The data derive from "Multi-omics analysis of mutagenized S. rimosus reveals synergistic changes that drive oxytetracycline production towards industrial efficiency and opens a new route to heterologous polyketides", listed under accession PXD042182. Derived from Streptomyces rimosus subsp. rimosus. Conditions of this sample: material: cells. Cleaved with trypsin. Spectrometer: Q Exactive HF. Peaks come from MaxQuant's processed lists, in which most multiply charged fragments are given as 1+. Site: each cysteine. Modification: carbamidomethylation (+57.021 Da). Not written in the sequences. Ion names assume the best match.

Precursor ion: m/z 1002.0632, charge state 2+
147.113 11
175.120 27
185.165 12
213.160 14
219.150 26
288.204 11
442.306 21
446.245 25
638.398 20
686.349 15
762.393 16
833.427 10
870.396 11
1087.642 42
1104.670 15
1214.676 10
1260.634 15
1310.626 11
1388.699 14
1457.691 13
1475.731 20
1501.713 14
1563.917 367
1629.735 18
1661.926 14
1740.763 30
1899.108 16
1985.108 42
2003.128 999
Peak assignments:
y1	175.120
y6	638.398
y10-NH3	1087.642
y10	1104.670
y14	1563.917
y15-NH3	1661.926
parent	2003.128
Best hit: LGGPN(+0.98)FAQIPVNRPVAPVR
Estimated confidence: uncertain, 55%
Not ruled out: another sequence or form (uncertain, 45%)
Measured neutral mass: 2002.112 Da